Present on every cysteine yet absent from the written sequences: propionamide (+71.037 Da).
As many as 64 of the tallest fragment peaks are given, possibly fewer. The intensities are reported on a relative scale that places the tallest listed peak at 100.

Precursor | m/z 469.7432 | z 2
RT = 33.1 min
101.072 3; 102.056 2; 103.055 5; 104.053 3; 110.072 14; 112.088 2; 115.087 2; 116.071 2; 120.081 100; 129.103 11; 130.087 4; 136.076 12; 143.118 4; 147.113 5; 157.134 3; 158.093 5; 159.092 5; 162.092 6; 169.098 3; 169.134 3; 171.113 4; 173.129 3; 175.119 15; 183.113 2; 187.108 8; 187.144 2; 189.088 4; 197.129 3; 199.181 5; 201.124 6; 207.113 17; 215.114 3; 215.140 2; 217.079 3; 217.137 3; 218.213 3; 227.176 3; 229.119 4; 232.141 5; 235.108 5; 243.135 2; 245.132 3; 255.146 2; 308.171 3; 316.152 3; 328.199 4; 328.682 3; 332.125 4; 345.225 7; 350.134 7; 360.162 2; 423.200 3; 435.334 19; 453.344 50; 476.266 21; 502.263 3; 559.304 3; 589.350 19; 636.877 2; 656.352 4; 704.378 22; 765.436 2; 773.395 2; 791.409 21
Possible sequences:
#1 FSDIMLGR (0.99)
Modifications: none; Formula: C41H67N11O12S; Error: +2.9 ppm; Share of listed intensity explained: 57%; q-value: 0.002; Neutral mass: 937.472 Da; Order taken from the database: none
Marked peaks:
  120.081 imm(F)
  704.378 y6
  791.409 y7
  476.266 y4
  589.350 y5
  207.113 a2
  175.119 y1
  345.225 y3
  350.134 b3
  201.124 int DI-CO
  235.108 b2
  158.093 y1-NH3
  232.141 y2
  332.125 b3-H2O
  328.199 y3-NH3
  229.119 int DI
  171.113 int LG
  143.118 int LG-CO
  245.132 int IM
  316.152 int SDI
  217.137 int IM-CO
  104.053 imm(M)
  215.114 y2-NH3
  112.088 imm(R-NH3)
  773.395 y7-H2O
  360.162 int DIM

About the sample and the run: Protein digestion was performed with trypsin. The mass spectrometer was Q Exactive.